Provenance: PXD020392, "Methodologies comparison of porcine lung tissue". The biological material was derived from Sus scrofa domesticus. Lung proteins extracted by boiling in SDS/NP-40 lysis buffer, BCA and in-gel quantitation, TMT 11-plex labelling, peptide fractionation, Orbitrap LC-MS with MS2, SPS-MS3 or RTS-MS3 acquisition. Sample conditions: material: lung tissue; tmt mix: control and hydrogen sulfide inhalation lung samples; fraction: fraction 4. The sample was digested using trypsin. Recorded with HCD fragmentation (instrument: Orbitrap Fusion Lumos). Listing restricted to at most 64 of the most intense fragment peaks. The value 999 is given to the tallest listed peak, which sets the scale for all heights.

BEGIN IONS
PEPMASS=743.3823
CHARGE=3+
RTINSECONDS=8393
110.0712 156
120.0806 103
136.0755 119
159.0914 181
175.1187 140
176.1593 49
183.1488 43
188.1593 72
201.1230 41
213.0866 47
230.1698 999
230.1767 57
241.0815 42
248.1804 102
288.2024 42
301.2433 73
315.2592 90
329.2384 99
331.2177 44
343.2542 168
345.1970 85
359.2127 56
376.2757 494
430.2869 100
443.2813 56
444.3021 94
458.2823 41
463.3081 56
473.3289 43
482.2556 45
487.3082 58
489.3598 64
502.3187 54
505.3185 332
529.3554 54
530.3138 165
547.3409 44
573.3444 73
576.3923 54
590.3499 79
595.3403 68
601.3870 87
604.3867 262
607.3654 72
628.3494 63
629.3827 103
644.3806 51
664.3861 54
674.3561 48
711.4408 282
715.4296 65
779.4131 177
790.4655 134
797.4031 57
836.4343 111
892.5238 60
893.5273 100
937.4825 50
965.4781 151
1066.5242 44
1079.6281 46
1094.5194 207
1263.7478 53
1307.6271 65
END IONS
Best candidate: [+229.1629]-LTYGDGEEVGGMWVEK[+229.1629]
Estimated confidence: 99%
Mods: a TMT 6/10/11-plex tag on the N-terminus and a TMT 6/10/11-plex tag on K16
Chemical formula: C94[13C]8H156N20[15N]2O31S
Calculated monoisotopic mass: 2227.1237 Da
Precursor error: +0.6 ppm
Matched intensity: 54%
Bonds covered: 13 of 15
Cleavage: one end was not made by the enzyme
Residues whose order the peaks leave open: V9-G11
Fragment annotation: 376.2757 [y1 +K[+229.1629]], 505.3185 [y2 +E], 604.3867 [y3 +V], 790.4655 [y4 +W], 343.2542 [b1 +[+229.1629]-L], 444.3021 [b2 +T], 607.3654 [b3 +Y], 664.3861 [b4 +G], 779.4131 [b5 +D], 836.4343 [b6 +G], 965.4781 [b7 +E], 1094.5194 [b8 +E], 1307.6271 [b11 +VGG], 487.3082 [y2-H2O], 315.2592 [a1], 937.4825 [a7], 1066.5242 [a8], 136.0755 [imm Y], 159.0914 [imm W], 230.1698 [tag ion]